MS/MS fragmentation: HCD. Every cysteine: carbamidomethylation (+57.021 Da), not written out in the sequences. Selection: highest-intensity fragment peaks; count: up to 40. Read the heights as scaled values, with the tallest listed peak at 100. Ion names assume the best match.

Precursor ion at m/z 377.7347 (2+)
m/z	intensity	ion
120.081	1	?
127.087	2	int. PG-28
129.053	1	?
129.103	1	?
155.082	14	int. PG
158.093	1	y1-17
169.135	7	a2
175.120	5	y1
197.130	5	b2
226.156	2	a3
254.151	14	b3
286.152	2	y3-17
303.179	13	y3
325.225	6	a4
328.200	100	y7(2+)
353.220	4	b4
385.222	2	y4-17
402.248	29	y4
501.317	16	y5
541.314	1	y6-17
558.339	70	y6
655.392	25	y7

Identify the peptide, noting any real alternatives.
VPGVVGAR (almost certain, 99%)